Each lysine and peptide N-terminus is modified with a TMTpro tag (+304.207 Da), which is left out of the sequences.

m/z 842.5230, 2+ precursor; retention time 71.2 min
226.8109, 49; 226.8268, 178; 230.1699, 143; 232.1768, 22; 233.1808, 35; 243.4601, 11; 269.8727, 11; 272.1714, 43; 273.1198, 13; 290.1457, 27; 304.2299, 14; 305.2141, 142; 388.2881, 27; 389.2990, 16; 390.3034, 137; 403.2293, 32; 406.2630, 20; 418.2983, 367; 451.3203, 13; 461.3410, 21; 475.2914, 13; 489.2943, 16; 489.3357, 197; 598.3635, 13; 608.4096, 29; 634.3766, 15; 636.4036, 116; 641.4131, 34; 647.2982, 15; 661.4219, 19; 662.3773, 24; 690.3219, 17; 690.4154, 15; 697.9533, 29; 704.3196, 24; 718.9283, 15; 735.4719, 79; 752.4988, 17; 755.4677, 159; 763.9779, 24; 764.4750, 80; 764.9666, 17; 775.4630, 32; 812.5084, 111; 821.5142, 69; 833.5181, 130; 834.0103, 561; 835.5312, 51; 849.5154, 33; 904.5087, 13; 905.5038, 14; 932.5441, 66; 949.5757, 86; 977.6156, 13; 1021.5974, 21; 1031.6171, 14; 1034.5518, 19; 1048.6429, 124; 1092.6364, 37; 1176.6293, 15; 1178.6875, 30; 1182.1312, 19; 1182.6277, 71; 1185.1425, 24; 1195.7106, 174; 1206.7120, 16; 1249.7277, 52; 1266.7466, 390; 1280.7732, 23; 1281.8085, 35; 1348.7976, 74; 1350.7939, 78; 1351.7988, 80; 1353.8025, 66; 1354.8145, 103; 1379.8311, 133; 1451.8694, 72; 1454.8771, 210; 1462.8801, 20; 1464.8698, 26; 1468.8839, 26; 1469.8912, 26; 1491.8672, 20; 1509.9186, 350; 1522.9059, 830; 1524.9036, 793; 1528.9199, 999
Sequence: LAFVNKLDR (confidence 0.99)
Theoretical neutral mass: 1683.0329 Da
Error: -0.8 ppm
Intensity explained: 43%
Cleavages seen: 8 of 8
Protein: Elongation factor G 2 (fusA2, Q6MP77)
Residues: 134-142
Observed mass: 1683.031 Da
Order not fixed by the main ion series: none
Labelled peaks: 834.0103 -> parent-NH3²⁺, 1266.7466 -> y8, 418.2983 -> b1, 1509.9186 -> b8, 489.3357 -> b2, 1195.7106 -> y7, 755.4677 -> b8²⁺, 305.2141 -> cleaved tag, 390.3034 -> a1, 833.5181 -> parent-H2O²⁺, 1048.6429 -> y6, 636.4036 -> b3, 949.5757 -> y5, 735.4719 -> b4, 821.5142 -> a5, 932.5441 -> y5-NH3, 1249.7277 -> y8-NH3, 835.5312 -> y4, 1281.8085 -> b6, 641.4131 -> b6²⁺, 849.5154 -> b5, 775.4630 -> internal-NKLD, 403.2293 -> y3, 1178.6875 -> y7-NH3, 608.4096 -> a3, 697.9533 -> b7²⁺, 290.1457 -> y2, 461.3410 -> a2, 661.4219 -> internal-KLD, 1031.6171 -> y6-NH3, 273.1198 -> y2-NH3, 598.3635 -> y7²⁺, 475.2914 -> y5²⁺

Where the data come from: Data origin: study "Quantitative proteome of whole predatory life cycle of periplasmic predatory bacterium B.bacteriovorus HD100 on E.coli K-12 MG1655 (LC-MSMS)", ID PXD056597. Material from Bdellovibrio bacteriovorus HD100 was analysed. Recorded for this sample: strain: HD100 and K-12 MG1655; material: cell pellet; genotype: wild type; medium: Ca/HEPES buffer. Peptides were generated by digestion with trypsin. The peptides were measured on Orbitrap Fusion Lumos.